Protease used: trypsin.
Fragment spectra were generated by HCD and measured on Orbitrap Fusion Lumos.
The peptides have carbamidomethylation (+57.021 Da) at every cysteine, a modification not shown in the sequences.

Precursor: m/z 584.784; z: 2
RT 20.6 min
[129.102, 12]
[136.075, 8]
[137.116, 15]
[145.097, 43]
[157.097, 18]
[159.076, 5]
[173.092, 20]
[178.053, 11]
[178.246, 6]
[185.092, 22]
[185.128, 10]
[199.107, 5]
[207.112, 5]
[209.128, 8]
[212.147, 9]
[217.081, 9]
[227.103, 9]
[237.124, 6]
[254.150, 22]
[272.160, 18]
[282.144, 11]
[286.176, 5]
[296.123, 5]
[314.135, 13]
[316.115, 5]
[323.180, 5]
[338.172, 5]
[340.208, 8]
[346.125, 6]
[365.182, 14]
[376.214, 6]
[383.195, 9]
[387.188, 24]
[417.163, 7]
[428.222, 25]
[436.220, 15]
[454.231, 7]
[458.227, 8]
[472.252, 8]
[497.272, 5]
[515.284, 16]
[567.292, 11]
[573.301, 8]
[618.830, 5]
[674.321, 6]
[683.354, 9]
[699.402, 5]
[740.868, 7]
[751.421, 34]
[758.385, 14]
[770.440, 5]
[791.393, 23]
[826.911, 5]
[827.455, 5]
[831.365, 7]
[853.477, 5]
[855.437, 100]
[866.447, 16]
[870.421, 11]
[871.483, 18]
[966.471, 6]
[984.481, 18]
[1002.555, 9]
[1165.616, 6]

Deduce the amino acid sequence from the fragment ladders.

Precursor: m/z 584.784; charge: 2+; neutral mass: 1167.553 Da.

y fragments, read from the C-terminus, starting with one water and one proton (19.018):
y1 185.128: +166.110 = R(+10.01)
y2 286.176: +101.048 = T
y3 472.252: +186.076 = W
y4 573.301: +101.049 = T
y6 758.385: +185.084 = possibly A + N, or G + Q
y7 855.437: +97.052 = P
y8 984.481: +129.044 = E
From the final y ion to the full peptide (MH+): 184.08 = possibly P + S

Beginning at a proton (1.007), read the b ions from the N-terminus:
b2 185.092: +184.085 = possibly P + S
b3 314.135: +129.043 = E

Combined: [184.085]EP[185.084]TWTR[Label:13C(6)15N(4)]. These steps give only the mass of each gap.

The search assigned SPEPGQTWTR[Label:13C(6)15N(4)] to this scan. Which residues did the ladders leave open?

184.085 Da is SP, whose residues add up to 184.085.
185.084 Da is GQ, whose residues add up to 185.080.
Its calculated mass is 1167.555 Da, and the precursor gives 1167.553.

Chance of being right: 99%
Ion assignments: y1 at 185.128, y2 at 286.176, y3 at 472.252, y4 at 573.301, y6 at 758.385, y7 at 855.437, y7^2 at 428.222, y8 at 984.481, b2 at 185.092, b3 at 314.135, y5-H2O at 683.354, y8-H2O at 966.471, b3-H2O at 296.123, a2 at 157.097